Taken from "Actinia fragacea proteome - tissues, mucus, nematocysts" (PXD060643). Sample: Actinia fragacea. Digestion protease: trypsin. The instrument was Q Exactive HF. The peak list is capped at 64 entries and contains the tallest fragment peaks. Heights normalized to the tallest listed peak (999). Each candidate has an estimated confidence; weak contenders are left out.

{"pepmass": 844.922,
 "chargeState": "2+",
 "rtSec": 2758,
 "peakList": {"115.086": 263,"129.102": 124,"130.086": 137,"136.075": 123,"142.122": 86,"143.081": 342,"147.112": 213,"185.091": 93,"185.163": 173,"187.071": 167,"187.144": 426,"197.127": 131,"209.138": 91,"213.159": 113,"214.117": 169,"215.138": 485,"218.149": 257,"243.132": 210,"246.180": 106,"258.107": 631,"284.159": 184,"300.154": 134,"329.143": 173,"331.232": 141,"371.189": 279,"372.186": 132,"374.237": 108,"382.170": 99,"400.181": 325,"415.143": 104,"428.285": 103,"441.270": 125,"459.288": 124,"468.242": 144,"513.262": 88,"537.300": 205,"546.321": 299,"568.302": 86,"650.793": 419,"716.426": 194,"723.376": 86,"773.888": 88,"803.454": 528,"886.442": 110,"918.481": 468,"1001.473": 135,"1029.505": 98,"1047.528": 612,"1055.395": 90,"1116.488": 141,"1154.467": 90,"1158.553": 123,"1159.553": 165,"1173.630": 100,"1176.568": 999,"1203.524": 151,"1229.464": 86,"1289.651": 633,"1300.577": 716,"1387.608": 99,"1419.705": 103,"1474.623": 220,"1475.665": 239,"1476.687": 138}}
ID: AAAGELEEDSGLSQLAK (very high)
Modifications: none | Bonds covered: 13 of 16 | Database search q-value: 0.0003 | Source protein: EF-hand domain-containing protein D2-like (LOC116296524, A0A6P8HVH6) | Observed mass: 1687.829 Da | Stretches of unproven order: G4-E5, G11-L12
Peaks accounted for: y11 (1176.57) | y12 (1289.65) | int AGE (258.11) | y10 (1047.53) | y8 (803.45) | int EL-28 (215.14) | y9 (918.48) | b2 (143.08) | b5 (400.18) | y5 (546.32) | int AGEL (371.19) | a2 (115.09) | y2 (218.15) | y1 (147.11) | int EL (243.13) | y7 (716.43) | int AAGE (329.14) | b3 (214.12) | int GE (187.07) | y11-18 isotope (1159.55) | y3 (331.23) | y1-17 (130.09) | int GEL (300.15) | a5 (372.19) | y4 (459.29) | y1-18 (129.10) | y11-18 (1158.55) | b5-18 (382.17) | b6 (513.26)